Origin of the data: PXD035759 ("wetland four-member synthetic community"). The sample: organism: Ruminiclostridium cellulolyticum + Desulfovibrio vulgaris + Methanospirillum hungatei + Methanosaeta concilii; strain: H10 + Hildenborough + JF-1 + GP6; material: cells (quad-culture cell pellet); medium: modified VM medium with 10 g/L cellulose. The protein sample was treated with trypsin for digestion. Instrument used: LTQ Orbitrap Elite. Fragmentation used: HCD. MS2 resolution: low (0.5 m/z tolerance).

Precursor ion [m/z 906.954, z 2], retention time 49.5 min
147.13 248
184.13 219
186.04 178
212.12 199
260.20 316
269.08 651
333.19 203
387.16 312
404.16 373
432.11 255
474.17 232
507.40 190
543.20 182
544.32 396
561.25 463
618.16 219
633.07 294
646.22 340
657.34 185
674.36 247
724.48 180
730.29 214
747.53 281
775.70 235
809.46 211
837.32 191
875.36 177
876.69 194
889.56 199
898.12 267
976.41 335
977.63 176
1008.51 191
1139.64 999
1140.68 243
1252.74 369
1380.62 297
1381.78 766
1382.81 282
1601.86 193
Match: PNGYEIYTQEASSILK - firm, 99%
Explained intensity: 69% | Cleavages seen: 10 of 15 | Taxon: Ruminiclostridium cellulolyticum | Specificity: one end was not made by the enzyme
Ion assignments:
147.13: y1
260.20: y2
747.53: y7
875.36: y8
976.41: y9
1139.64: y10
1252.74: y11
1381.78: y12
1601.86: y14
212.12: b2
269.08: b3
432.11: b4
561.25: b5
674.36: b6
837.32: b7
543.20: b5-H2O
544.32: b5-NH3
657.34: b6-NH3
184.13: a2
404.16: a4
809.46: a7
898.12: precursor-H2O++
1140.68: y10 iso1
1382.81: y12 iso1